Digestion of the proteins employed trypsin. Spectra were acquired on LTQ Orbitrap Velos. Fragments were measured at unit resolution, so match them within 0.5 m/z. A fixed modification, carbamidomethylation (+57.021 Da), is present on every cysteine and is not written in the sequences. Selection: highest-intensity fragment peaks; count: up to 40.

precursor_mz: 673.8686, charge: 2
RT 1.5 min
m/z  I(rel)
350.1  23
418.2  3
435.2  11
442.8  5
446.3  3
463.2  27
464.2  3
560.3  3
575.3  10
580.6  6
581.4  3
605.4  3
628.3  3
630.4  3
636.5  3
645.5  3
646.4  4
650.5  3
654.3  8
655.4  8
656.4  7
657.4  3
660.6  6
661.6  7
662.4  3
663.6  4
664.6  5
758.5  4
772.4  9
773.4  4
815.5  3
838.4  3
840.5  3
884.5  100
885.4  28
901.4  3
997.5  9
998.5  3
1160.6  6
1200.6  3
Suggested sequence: GEYLPIVELWK (50%); GEYLPLVELWK (50%)
Leucine and isoleucine cannot be told apart here.
Precursor neutral mass: 1345.723 Da
Labelled peaks for the leading candidate: 350.1: b3, 435.2: a4, 442.8: y7^2+, 446.3: y3, 463.2: b4, 464.2: b4 iso1, 560.3: b5, 575.3: y4, 655.4: b6-H2O, 772.4: b7, 773.4: b7 iso1, 884.5: y7, 885.4: y7 iso1, 901.4: b8, 997.5: y8, 998.5: y8 iso1, 1160.6: y9, 1200.6: b10